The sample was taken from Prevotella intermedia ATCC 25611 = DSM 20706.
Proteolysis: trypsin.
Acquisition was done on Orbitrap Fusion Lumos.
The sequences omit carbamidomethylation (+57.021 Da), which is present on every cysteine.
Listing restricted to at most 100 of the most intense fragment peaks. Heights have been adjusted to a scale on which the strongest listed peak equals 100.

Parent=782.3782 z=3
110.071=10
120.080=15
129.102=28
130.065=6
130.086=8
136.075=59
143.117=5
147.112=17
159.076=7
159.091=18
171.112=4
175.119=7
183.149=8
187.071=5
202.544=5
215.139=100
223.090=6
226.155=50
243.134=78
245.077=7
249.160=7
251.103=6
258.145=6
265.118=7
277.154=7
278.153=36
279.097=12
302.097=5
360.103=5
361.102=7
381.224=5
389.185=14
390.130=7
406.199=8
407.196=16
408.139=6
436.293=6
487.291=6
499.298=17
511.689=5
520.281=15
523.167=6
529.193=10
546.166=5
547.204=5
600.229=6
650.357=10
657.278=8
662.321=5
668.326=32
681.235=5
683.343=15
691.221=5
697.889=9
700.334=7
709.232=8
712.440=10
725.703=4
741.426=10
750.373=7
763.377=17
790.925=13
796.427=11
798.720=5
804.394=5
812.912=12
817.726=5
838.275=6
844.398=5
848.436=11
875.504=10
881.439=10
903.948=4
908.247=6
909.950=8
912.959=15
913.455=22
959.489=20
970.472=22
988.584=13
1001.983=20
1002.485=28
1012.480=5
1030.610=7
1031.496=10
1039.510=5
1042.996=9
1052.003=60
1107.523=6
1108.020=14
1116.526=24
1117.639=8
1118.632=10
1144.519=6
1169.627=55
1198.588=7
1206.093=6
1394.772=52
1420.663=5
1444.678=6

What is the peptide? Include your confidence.
IEYDEDGEPKPIYLYLEMK, very high, 99%

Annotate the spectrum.
147.11 = y1, 278.15 = y2, 407.20 = y3, 520.28 = y4, 683.34 = y5, 796.43 = y6, 959.49 = y7, 1169.63 = y9, 1394.77 = y11, 697.89 = y11(2+), 790.93 = y13(2+), 848.44 = y14(2+), 912.96 = y15(2+), 970.47 = y16(2+), 1052.00 = y17(2+), 1116.53 = y18(2+), 243.13 = b2, 406.20 = b3, 129.10 = y1-H2O, 130.09 = y1-NH3, 389.19 = y3-H2O, 903.95 = y15-H2O(2+), 1043.00 = y17-H2O(2+), 1107.52 = y18-H2O(2+), 1108.02 = y18-NH3(2+), 215.14 = a2, 159.08 = int(GE-CO), 187.07 = int(GE), 226.16 = int(PK), 245.08 = int(DE), 249.16 = int(IY-CO), 251.10 = int(YD-CO), 277.15 = int(IY), 279.10 = int(YD), 302.10 = int(EDG), 360.10 = int(DED), 390.13 = int(EYD-H2O), 408.14 = int(EYD), 436.29 = int(PKPI), 487.29 = int(PIYL), 523.17 = int(YDED), 650.36 = int(PIYLY), 712.44 = int(PKPIYL), 136.08 = imm Y, 913.46 = y15(2+) iso1